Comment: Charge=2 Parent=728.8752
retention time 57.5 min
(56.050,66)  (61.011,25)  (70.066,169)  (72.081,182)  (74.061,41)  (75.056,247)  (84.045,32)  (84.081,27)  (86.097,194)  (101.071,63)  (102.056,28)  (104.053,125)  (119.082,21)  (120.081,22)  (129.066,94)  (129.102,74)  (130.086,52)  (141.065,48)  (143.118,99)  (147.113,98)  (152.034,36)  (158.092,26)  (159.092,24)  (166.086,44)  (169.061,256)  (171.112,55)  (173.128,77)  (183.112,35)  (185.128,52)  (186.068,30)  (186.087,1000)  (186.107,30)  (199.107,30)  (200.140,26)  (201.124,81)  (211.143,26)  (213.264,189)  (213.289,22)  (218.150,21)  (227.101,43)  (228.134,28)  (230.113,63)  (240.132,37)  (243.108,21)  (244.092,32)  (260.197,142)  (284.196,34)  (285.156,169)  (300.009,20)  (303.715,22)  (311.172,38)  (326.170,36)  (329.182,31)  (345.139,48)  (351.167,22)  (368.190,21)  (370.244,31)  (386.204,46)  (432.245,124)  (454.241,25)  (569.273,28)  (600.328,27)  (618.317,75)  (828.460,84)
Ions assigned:
  70.066 imm P
  72.081 imm V
  74.061 imm T
  84.045 imm Q-NH3
  84.081 imm K-NH3
  86.097 imm L/I
  101.071 imm Q
  129.102 y1-H2O
  130.086 y1-NH3
  147.113 y1
  158.092 a2
  159.092 imm W
  169.061 b2-NH3
  173.128 VT-CO internal
  183.112 VT-H2O internal
  186.087 b2
  200.140 QV-CO internal
  201.124 VT internal
  211.143 PL internal
  228.134 QV internal
  230.113 TQ internal
  244.092 QD internal
  260.197 y2
  285.156 b3
  311.172 QVT-H2O internal
  326.170 DPL internal
  329.182 QVT internal
  345.139 TQD internal
  368.190 b4-H2O
  386.204 b4
  432.245 y4
  569.273 PLWGD internal
  828.460 y7
Putative IDs: {"GQVTQDPLWGDLK": "60%", "GQVTQDPIWGDLK": "35%"}
Observed mass: 1455.736 Da

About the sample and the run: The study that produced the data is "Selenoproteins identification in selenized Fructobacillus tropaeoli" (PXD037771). Organism of origin: Fructobacillus tropaeoli. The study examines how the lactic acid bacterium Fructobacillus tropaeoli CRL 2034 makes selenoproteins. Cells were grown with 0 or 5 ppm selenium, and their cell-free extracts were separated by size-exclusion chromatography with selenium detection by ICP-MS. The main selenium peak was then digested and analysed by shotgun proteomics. Sample details: strain: CRL 2034; material: cell-free extract; medium: MRSf; time: 24 h growth; extract: size-exclusion chromatography selenium peak fraction, trypsin digest. The proteins underwent trypsin digestion. Precursors were fragmented using HCD; instrument: Q Exactive HF.